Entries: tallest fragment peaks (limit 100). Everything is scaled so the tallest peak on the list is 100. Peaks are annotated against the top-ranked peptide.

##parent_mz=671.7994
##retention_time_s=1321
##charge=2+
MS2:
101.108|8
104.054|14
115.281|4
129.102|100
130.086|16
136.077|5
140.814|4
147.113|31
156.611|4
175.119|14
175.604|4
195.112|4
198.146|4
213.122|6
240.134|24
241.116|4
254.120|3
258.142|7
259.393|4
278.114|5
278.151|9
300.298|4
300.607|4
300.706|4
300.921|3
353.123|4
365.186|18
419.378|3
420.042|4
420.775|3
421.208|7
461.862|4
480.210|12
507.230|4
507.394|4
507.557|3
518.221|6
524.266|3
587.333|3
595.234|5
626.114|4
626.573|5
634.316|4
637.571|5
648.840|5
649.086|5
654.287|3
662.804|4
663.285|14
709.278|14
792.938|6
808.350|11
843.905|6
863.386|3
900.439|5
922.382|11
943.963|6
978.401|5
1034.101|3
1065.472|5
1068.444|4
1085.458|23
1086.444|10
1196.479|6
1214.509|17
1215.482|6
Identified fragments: y1 147.11 | y2 278.15 | y3 365.19 | y4 480.21 | y5 595.23 | y6 709.28 | y7 808.35 | y8 922.38 | y9 1085.46 | y10 1214.51 | b2 258.14 | b3 421.21 | b5 634.32 | b7 863.39 | b8 978.40 | b10 1196.48 | y1-H2O 129.10 | y1-NH3 130.09 | y9-NH3 1068.44 | b2-H2O 240.13 | b2-NH3 241.12 | b4-NH3 518.22 | a1 101.11 | precursor-H2O++ 662.80 | precursor-NH3++ 663.29 | int(YN) 278.11 | immonium M 104.05 | immonium Y 136.08
Best candidate: KEYNVNDDSMK
P(correct): 99%
Mods: none; Formula: C55H87N15O22S; Error: -2.1 ppm; Bonds covered: 10 of 10; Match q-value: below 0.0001; Organism: Homo sapiens; Precursor neutral mass: 1341.584 Da; Stretches of unproven order: none

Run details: Sample organism: Homo sapiens. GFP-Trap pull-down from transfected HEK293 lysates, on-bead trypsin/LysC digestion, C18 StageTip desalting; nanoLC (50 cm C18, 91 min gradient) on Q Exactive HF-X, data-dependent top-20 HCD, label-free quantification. The sample: strain: HEK293; material: cell lysate; extract: GFP-Trap affinity pull-down. Enzyme: trypsin. Acquired on Q Exactive HF-X with HCD.